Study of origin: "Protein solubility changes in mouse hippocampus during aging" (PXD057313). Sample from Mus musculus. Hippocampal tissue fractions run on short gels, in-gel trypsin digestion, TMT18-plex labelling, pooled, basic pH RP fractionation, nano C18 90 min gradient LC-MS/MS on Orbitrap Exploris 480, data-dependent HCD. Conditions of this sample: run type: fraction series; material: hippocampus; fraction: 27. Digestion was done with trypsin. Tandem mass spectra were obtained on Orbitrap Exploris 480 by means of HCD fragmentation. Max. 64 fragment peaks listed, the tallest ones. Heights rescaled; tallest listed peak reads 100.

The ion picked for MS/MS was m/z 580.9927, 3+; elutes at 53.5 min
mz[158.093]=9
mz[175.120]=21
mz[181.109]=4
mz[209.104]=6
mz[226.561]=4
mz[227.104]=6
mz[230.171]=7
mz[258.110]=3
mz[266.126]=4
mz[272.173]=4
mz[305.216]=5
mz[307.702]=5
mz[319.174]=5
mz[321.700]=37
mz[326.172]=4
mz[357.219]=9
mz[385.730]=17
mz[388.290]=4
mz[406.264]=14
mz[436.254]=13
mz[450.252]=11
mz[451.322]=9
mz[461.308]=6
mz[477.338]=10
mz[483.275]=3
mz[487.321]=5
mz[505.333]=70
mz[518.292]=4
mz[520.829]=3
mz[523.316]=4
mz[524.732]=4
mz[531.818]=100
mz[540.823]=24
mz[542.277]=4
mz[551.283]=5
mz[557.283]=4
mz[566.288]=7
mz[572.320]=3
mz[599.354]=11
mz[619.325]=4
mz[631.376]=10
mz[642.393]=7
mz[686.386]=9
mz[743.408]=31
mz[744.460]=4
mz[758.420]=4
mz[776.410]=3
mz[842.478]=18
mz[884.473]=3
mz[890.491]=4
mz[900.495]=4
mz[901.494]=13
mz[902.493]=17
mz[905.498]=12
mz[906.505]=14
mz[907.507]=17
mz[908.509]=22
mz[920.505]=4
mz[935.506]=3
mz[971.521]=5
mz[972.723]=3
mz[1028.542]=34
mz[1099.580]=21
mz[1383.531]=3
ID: (tmtpro)-TVHAGEVGSPEVVR (0.99)
Modified residues: a TMTpro tag on the N-terminus
Molecular formula: C69[13C]7H126N20[15N]2O24
Calculated monoisotopic mass: 1739.9491 Da
Mass error: +4.1 ppm
Bonds covered: 10 of 13
From protein: Adenosine deaminase (Ada, P03958)
Location: 212-225
Protein's organism: Mus musculus
Observed mass: 1739.956 Da
Peak identities:
mz[158.093]=9 <y1-NH3>
mz[175.120]=21 <y1>
mz[181.109]=4 <internal HA-CO>
mz[209.104]=6 <internal HA>
mz[226.561]=4 <none>
mz[227.104]=6 <internal PE>
mz[230.171]=7 <none>
mz[258.110]=3 <internal AGE>
mz[266.126]=4 <internal HAG>
mz[272.173]=4 <none>
mz[305.216]=5 <whole tag>
mz[307.702]=5 <none>
mz[319.174]=5 <none>
mz[321.700]=37 <b3²⁺>
mz[326.172]=4 <internal PEV>
mz[357.219]=9 <b4²⁺>
mz[385.730]=17 <b5²⁺>
mz[388.290]=4 <none>
mz[406.264]=14 <b1>
mz[436.254]=13 <none>
mz[450.252]=11 <b6²⁺>
mz[451.322]=9 <none>
mz[461.308]=6 <none>
mz[477.338]=10 <a2>
mz[483.275]=3 <none>
mz[487.321]=5 <b2-H2O>
mz[505.333]=70 <b2>
mz[518.292]=4 <none>
mz[520.829]=3 <none>
mz[523.316]=4 <none>
mz[524.732]=4 <none>
mz[531.818]=100 <none>
mz[540.823]=24 <none>
mz[542.277]=4 <none>
mz[551.283]=5 <none>
mz[557.283]=4 <none>
mz[566.288]=7 <none>
mz[572.320]=3 <none>
mz[599.354]=11 <y5>
mz[619.325]=4 <none>
mz[631.376]=10 <none>
mz[642.393]=7 <b3>
mz[686.386]=9 <y6>
mz[743.408]=31 <y7>
mz[744.460]=4 <none>
mz[758.420]=4 <none>
mz[776.410]=3 <none>
mz[842.478]=18 <y8>
mz[884.473]=3 <none>
mz[890.491]=4 <none>
mz[900.495]=4 <none>
mz[901.494]=13 <none>
mz[902.493]=17 <none>
mz[905.498]=12 <none>
mz[906.505]=14 <none>
mz[907.507]=17 <none>
mz[908.509]=22 <none>
mz[920.505]=4 <none>
mz[935.506]=3 <none>
mz[971.521]=5 <y9>
mz[972.723]=3 <none>
mz[1028.542]=34 <y10>
mz[1099.580]=21 <y11>
mz[1383.531]=3 <none>